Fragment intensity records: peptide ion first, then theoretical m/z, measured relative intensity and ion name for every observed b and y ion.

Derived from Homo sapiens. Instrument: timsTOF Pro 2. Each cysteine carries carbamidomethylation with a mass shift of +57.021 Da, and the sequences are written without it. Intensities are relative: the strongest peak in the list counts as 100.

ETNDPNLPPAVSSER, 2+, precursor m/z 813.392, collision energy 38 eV
842.437		100 [y8]
745.384		67 [y7]
478.226		52 [y4]
784.347		43 [b7]
577.294		40 [y5]
557.220		35 [b5]
671.263		34 [b6]
1069.564		33 [y10]
1166.616		27 [y11]
1281.643		25 [y12]
955.521		20 [y9]
1049.490		19 [b10]
460.167		16 [b4]
1148.558		3 [b11]

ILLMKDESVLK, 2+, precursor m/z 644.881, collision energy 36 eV
446.297		100 [y4]
930.496		90 [b8]
818.462		84 [y7]
714.422		78 [b6]
260.197		75 [y2]
340.259		72 [b3]
949.502		65 [y8]
1062.586		64 [y9]
690.367		60 [y6]
843.464		58 [b7]
359.265		57 [y3]
575.340		55 [y5]
1142.649		42 [b10]
227.175		16 [b2]
1175.670		13 [y10]

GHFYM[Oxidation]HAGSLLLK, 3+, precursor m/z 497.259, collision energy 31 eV
502.706		100 [b9²⁺]
419.761		87 [y8²⁺]
486.365		85 [y4]
574.810		80 [y10²⁺]
652.255		80 [b5]
342.156		78 [b3]
1004.404		71 [b9]
559.248		65 [b10²⁺]
373.281		63 [y3]
505.219		53 [b4]
630.419		45 [y6]
789.314		44 [b6]
838.515		41 [y8]
1117.488		39 [b10]
648.344		21 [y11²⁺]
701.456		21 [y7]

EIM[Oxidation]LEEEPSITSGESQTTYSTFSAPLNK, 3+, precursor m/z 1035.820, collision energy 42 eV
471.293		100 [y4]
632.296		63 [b5]
542.330		62 [y5]
1127.573		57 [y10]
890.381		57 [b7]
1187.550		57 [b10]
1108.540		54 [y21²⁺]
959.955		51 [y18²⁺]
729.367		46 [y13²⁺]
1228.621		44 [y11]
964.510		40 [y9]
1060.013		39 [y20²⁺]
865.915		38 [y16²⁺]
1074.466		34 [b9]
503.253		34 [b4]
629.362		31 [y6]
761.339		31 [b6]
1329.668		26 [y12]
877.478		23 [y8]
776.430		21 [y7]

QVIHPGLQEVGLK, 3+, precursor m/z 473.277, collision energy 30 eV
673.388		100 [y6]
416.287		85 [y4]
940.546		81 [y9]
228.134		71 [b2]
470.777		51 [y9²⁺]
539.306		50 [y10²⁺]
317.218		48 [y3]
873.494		47 [b8]
545.329		44 [y5]
422.250		42 [y8²⁺]
745.436		37 [b7]
341.218		37 [b3]
786.472		34 [y7]
843.493		33 [y8]
1077.605		18 [y10]

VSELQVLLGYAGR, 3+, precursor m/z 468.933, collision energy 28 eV
523.262		100 [y5]
429.234		79 [b4]
749.430		76 [y7]
636.346		74 [y6]
466.241		72 [y4]
656.361		57 [b6]
557.293		49 [b5]

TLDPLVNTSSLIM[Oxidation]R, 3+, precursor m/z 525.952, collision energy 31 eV
681.358		100 [y12²⁺]
540.303		90 [b5]
635.354		87 [y5]
753.414		78 [b7]
361.697		77 [y6²⁺]
722.387		74 [y6]
639.371		66 [b6]
427.219		59 [b4]
823.434		52 [y7]
435.238		49 [y3]
937.477		49 [y8]
1036.546		33 [y9]
854.462		25 [b8]
330.166		14 [b3]
318.181		5 [y5²⁺]

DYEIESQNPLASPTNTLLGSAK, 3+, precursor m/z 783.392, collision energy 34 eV
501.285		100 [y10²⁺]
362.203		97 [y4]
650.267		93 [b5]
742.409		73 [y15²⁺]
979.400		70 [b8]
521.224		69 [b4]
408.140		55 [b3]
544.801		53 [y11²⁺]
279.098		52 [b2]
588.372		52 [y6]
971.018		50 [y19²⁺]
865.357		45 [b7]
218.150		45 [y2]
904.510		40 [y9]
685.388		40 [y14²⁺]
737.299		39 [b6]
475.287		38 [y5]
1001.563		38 [y10]
1189.537		32 [b10]
1035.539		30 [y20²⁺]
803.462		29 [y8]
1260.574		28 [b11]
689.419		27 [y7]
1369.769		23 [y14]
1159.632		21 [y12]
1088.595		19 [y11]

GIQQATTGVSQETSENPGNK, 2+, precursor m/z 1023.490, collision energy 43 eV
498.267		100 [b5]
415.230		89 [y4]
529.273		79 [y5]
427.230		71 [b4]
658.315		68 [y6]
599.315		57 [b6]
846.395		55 [y8]
700.362		50 [b7]
1071.543		46 [b11]
943.484		43 [b10]
1190.528		42 [y11]
1548.714		40 [y15]
856.452		39 [b9]
745.348		37 [y7]
299.171		35 [b3]
1103.496		33 [y10]
1447.666		30 [y14]
1346.618		27 [y13]
975.438		26 [y9]
1631.751		25 [b16]
1200.585		24 [b12]

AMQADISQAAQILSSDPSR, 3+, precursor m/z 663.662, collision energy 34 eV
874.463		100 [y8]
648.295		96 [y6]
717.324		95 [b7]
761.379		71 [y7]
402.181		57 [b4]
517.208		52 [b5]
359.204		52 [y3]
630.292		48 [b6]
561.263		44 [y5]
845.382		40 [b8]
474.231		40 [y4]
1115.515		36 [b11]
1073.559		33 [y10]
916.419		26 [b9]
324.651		26 [y6²⁺]
1002.521		19 [y9]
1228.599		12 [b12]

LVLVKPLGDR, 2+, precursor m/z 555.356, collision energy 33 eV
557.304		100 [y5]
784.468		59 [y7]
685.399		35 [y6]
460.251		18 [y4]
425.312		17 [b4]
213.160		16 [b2]
326.244		15 [b3]
897.552		10 [y8]
996.620		2 [y9]